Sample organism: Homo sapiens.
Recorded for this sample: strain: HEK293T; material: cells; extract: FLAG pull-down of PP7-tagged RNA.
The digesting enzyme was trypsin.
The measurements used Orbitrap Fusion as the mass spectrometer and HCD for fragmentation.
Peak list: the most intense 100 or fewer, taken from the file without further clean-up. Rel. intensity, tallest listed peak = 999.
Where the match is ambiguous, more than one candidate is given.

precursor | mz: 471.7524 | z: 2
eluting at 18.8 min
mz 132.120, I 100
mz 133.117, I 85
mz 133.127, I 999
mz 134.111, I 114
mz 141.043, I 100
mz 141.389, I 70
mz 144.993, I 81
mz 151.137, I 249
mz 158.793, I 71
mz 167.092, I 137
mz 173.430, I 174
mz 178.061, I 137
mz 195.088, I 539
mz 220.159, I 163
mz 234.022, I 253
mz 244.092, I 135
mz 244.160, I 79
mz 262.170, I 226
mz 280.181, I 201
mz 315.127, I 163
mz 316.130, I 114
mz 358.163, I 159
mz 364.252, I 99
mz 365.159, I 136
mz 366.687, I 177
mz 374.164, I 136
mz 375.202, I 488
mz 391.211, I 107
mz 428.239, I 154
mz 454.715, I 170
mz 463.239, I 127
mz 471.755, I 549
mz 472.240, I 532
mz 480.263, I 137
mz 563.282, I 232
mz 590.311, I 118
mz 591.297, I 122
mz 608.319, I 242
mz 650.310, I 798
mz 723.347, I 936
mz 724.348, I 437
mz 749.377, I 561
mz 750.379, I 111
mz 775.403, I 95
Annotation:
- 151.137: y1 +K(+4)
- 280.181: y2 +E
- 480.263: y4 +AE
- 608.319: y5 +Q
- 723.347: y6 +D
- 428.239: y7++ +K(+4)
- 220.159: b2 +SK(+4)
- 463.239: b4 +DQ
- 133.127: y1-H2O
- 134.111: y1-NH3
- 262.170: y2-H2O
- 391.211: y3-H2O
- 590.311: y5-H2O
- 591.297: y5-NH3
- 471.755: prec++
- 315.127: int(DQA)
- 724.348: y6 isotope
Possible peptides:
1. SK(+4)DQAEEK(+4): confident, 99%
Modifications: a SILAC label on K2 and a SILAC label on K8 | Calculated monoisotopic mass: 941.4906 Da | Mass error: -0.3 ppm | Intensity explained: 47% | Cleavages seen: 6 of 7 | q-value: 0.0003 | Order not shown by the fragments: A5-E6